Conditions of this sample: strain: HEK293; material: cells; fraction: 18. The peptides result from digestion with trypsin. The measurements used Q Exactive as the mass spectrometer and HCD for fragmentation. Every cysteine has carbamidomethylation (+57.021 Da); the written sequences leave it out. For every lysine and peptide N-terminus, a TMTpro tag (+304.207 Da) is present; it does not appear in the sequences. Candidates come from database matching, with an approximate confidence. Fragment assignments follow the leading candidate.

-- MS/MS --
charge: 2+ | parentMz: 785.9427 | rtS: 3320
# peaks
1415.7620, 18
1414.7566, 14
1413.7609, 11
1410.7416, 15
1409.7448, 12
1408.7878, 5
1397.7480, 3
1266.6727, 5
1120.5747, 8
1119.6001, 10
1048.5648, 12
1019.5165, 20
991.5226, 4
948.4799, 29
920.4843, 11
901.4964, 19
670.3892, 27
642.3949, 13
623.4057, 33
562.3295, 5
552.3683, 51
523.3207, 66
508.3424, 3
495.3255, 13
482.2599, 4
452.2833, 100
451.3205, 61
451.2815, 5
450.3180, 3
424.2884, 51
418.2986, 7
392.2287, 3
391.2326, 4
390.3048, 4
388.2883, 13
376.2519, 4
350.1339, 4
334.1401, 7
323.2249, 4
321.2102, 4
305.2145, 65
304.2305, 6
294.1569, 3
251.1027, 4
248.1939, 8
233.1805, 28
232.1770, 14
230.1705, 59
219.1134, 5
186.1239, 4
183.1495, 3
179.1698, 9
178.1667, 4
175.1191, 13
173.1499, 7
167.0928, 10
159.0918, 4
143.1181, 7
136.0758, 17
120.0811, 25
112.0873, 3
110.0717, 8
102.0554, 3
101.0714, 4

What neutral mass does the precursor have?
Evaluating 2 × (m/z − 1.00728) gives 1569.871 Da.

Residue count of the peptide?
It contains 8 residues.

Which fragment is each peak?
120.0811 imm. F; 136.0758 imm. Y; 219.1134 internal-AF; 305.2145 whole tag; 334.1401 internal-AFD; 350.1339 internal-DYA; 424.2884 a1; 451.3205 y1; 452.2833 b1; 495.3255 a2; 523.3207 b2; 552.3683 y2; 623.4057 y3; 642.3949 a3; 670.3892 b3; 901.4964 y5; 920.4843 a5; 948.4799 b5; 991.5226 a6; 1019.5165 b6; 1048.5648 y6; 1119.6001 y7; 1120.5747 b7

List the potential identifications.
  FAFDYATK	secure, 99%

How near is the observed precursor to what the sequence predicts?
Since the calculated m/z is 785.9417, the error works out to +1.3 ppm.

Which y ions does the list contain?
y1, y2, y3, y5, y6 and y7.

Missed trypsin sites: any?
There are none.